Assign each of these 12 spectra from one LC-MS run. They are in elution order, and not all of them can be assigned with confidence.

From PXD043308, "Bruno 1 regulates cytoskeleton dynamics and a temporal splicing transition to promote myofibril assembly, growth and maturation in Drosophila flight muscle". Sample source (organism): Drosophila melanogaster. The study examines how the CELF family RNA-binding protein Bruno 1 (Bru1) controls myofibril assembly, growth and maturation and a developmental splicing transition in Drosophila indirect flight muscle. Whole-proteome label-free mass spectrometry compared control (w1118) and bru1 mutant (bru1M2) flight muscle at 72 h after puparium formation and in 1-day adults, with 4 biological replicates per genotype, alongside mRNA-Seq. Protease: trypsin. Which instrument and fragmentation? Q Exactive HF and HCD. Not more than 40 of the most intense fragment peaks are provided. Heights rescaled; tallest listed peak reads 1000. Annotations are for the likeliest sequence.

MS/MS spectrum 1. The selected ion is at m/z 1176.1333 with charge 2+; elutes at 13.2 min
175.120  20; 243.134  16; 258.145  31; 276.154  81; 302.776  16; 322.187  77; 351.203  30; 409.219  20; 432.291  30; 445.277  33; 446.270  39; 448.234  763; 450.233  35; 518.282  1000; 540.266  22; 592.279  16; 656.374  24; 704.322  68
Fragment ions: nothing assigned
Sequences that fit: unknown
Observed mass: 2350.252 Da

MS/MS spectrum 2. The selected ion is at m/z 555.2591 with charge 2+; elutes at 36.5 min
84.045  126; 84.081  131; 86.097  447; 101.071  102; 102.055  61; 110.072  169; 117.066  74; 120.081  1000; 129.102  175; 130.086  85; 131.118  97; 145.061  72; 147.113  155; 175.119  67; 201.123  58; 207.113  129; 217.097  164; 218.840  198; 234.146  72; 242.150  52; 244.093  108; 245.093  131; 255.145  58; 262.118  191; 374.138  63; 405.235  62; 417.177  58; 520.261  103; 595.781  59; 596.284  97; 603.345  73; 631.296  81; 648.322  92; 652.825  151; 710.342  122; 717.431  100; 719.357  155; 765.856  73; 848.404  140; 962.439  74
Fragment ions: 147.113 [y1 +K]; 719.357 [y6]; 848.404 [y7 +E]; 962.439 [y8 +N]; 262.118 [b2 +FN]; 129.102 [y1-H2O]; 130.086 [y1-NH3]; 245.093 [b2-NH3]; 374.138 [b3-NH3]; 244.093 [internal NE]; 84.045 [imm(E-H2O)]; 84.081 [imm(K-NH3)]; 86.097 [imm(L/I)]; 101.071 [imm(Q)]; 102.055 [imm(E)]; 120.081 [imm(F)]
Sequences that fit:
#1 FNEITQDDK - 0.85
Molecular formula: C47H72N12O19 | Cleavages seen: 4 of 8 | Observed mass: 1108.504 Da | Order taken from the database: I4-D8

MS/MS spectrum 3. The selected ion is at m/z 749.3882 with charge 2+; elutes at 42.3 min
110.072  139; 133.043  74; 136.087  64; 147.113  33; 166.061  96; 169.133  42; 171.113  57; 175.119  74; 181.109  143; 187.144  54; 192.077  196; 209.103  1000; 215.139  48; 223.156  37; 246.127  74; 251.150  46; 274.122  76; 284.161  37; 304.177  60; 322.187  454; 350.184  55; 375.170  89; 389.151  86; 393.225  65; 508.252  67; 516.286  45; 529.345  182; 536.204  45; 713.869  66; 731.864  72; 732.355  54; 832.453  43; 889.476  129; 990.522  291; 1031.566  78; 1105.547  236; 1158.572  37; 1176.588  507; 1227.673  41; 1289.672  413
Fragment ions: 175.119 [y1 +R]; 529.345 [y4 +LLQ]; 832.453 [y7 +STD]; 889.476 [y8 +G]; 990.522 [y9 +T]; 1105.547 [y10 +D]; 1176.588 [y11 +A]; 1289.672 [y12 +L]; 713.869 [y13^2+ +H]; 209.103 [b2 +AH]; 322.187 [b3 +L]; 393.225 [b4 +A]; 508.252 [b5 +D]; 1158.572 [y11-H2O]; 304.177 [b3-H2O]; 181.109 [a2]; 223.156 [internal HL-CO]; 251.150 [internal HL]; 110.072 [imm(H)]
Sequences that fit:
#1 AHLADTGSTDLLQR - 0.99
Molecular formula: C62H104N20O23 | Cleavages seen: 9 of 13 | Observed mass: 1496.762 Da | Order taken from the database: S8-D10, L11-Q13

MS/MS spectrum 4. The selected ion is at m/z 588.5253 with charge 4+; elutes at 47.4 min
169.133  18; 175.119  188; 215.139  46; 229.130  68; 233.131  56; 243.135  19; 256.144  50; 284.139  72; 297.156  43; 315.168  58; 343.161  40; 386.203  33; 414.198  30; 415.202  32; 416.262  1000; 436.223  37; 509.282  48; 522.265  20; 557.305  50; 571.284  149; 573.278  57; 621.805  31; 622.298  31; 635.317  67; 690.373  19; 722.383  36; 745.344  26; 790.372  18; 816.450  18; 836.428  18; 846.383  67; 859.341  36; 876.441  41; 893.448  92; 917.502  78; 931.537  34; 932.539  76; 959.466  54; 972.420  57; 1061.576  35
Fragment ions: 436.223 [y4]; 573.278 [y5 +H]; 745.344 [y7 +GD]; 846.383 [y8 +T]; 959.466 [y9 +L]; 621.805 [y11^2+ +PW]; 859.341 [b7]; 972.420 [b8 +L]
Sequences that fit:
#1 M[+15.9949]TAHEC[+57.0215]LLHPWLTGDHSAMK - 0.90
Molecular formula: C101H155N29O30S3 | Cleavages seen: 8 of 19 | Observed mass: 2350.072 Da | Order taken from the database: M1-L7, P10-W11, G14-D15, S17-K20

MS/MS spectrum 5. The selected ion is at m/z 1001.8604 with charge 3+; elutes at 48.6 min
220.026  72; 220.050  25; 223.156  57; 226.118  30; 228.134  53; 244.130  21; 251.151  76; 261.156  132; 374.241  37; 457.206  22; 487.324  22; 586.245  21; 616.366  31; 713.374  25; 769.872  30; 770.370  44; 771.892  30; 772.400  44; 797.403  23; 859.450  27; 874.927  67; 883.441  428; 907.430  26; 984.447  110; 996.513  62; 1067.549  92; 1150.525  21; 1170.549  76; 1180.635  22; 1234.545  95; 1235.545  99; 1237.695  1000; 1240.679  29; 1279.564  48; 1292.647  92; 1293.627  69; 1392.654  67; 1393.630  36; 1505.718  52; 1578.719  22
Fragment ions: nothing assigned
Sequences that fit: none found
Observed mass: 3002.559 Da

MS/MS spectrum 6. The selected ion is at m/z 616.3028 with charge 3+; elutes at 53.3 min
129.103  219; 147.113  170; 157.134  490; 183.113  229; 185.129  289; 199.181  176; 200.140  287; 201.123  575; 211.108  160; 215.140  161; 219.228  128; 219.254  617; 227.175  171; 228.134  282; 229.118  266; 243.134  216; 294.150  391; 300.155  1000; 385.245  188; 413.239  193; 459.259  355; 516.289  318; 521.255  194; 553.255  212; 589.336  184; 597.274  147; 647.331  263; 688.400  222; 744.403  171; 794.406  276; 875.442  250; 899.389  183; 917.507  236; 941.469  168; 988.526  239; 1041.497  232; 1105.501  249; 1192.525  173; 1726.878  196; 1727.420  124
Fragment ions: 147.113 [y1 +K]; 294.150 [y2 +M[+15.9949]]; 1105.501 [y9]; 553.255 [y9^2+]; 1192.525 [y10 +S]; 185.129 [b2 +LA]; 300.155 [b3 +D]; 413.239 [b4 +L]; 129.103 [y1-H2O]; 1041.497 [y9-CH4SO]; 521.255 [y9-CH4SO^2+]; 157.134 [a2]; 385.245 [a4]
Sequences that fit:
#1 LADLIESPSFHEVDM[+15.9949]K - 0.90
Molecular formula: C81H127N19O28S | Cleavages seen: 7 of 15 | Observed mass: 1845.887 Da | Order taken from the database: L1-A2, I5-E6, P8-D14

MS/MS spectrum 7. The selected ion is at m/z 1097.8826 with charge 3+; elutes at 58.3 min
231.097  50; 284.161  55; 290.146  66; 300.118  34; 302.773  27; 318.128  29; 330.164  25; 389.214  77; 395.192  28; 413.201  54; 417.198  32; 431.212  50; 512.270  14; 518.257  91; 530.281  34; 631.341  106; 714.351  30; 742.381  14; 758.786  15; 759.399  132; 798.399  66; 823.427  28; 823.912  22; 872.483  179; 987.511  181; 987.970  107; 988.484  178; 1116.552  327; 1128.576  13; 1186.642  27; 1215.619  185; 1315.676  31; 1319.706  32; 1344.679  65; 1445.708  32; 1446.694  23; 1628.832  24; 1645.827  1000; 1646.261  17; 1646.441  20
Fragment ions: nothing assigned
Sequences that fit: unidentified
Observed mass: 3290.626 Da

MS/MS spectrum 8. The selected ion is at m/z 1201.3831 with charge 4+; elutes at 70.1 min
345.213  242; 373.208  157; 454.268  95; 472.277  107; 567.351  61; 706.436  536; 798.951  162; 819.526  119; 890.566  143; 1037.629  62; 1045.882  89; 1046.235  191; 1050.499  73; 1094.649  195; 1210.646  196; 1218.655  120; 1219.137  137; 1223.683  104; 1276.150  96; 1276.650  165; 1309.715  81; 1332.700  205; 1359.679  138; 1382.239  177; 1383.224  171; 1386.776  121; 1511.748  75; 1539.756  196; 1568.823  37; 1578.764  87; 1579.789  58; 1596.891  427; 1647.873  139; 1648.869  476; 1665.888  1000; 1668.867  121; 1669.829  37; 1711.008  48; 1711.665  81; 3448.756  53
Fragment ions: nothing assigned
Sequences that fit: none found
Observed mass: 4801.503 Da

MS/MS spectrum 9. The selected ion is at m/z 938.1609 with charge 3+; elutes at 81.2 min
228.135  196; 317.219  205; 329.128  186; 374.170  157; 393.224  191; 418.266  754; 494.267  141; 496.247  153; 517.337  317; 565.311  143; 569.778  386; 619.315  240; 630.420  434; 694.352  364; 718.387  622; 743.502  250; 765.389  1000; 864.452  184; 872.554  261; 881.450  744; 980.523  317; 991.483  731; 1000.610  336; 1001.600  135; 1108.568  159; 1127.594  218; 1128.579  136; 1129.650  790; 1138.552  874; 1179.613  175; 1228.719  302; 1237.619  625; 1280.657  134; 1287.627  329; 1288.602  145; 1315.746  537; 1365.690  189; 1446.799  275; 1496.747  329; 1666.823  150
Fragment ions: nothing assigned
Sequences that fit: no reliable match
Observed mass: 2811.461 Da

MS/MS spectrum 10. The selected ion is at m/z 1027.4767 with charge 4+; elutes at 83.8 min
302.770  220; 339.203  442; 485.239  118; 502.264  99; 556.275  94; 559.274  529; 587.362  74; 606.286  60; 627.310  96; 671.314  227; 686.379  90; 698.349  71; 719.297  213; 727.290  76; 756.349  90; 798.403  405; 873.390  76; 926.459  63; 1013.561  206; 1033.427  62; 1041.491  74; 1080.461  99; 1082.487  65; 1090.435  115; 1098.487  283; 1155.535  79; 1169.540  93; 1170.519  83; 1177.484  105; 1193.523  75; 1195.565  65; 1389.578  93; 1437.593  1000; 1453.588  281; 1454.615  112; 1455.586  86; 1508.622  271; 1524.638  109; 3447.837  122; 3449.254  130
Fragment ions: 671.314 [y5]; 873.390 [y7 +AM]; 1033.427 [y8 +C[+57.0215]]; 1090.435 [y9 +G]; 1177.484 [y10 +S]; 1437.593 [y12 +PY]; 719.297 [y12^2+]; 1508.622 [y13 +A]; 1098.487 [b11]; 1080.461 [b11-H2O]; 339.203 [internal PLQ]; 502.264 [internal PLQY]
Sequences that fit:
#1 LTDSGAM[+15.9949]GYSVIVSATASDAAPLQYLAPYSGC[+57.0215]AMGEYFR - 0.60
Observed mass: 4105.878 Da

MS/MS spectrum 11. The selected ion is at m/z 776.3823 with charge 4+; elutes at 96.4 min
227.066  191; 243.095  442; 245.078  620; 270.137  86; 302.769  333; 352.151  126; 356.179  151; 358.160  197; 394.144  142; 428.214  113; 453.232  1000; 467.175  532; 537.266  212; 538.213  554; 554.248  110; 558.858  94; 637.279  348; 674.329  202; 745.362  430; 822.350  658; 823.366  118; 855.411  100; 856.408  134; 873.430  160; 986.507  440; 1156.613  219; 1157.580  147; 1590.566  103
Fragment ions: 537.266 [y4]; 674.329 [y5 +H]; 745.362 [y6 +A]; 873.430 [y7 +Q]; 986.507 [y8 +I]; 1156.613 [y10 +GL]; 245.078 [b2 +ED]; 358.160 [b3 +L]; 855.411 [y7-H2O]; 856.408 [y7-NH3]; 428.214 [y7-H2O^2+]; 227.066 [b2-H2O]; 554.248 [b5-H2O]; 394.144 [internal DMF]
Sequences that fit:
#1 EDLVDMFIVHTM[+15.9949]EEIQGLIQAHDQFK - 0.55
#2 EDLVDM[+15.9949]FIVHTMEEIQGLIQAHDQFK - 0.30
Observed mass: 3101.500 Da

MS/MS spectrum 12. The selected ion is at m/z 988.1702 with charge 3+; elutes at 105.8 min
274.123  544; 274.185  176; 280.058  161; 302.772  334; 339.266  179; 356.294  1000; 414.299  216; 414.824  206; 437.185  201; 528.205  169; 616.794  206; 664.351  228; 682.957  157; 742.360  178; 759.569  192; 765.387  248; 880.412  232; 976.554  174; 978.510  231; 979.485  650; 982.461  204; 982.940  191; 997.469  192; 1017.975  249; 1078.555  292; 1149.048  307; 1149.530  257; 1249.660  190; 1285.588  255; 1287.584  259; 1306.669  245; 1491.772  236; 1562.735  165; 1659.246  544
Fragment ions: nothing assigned
Sequences that fit: unidentified
Observed mass: 2961.489 Da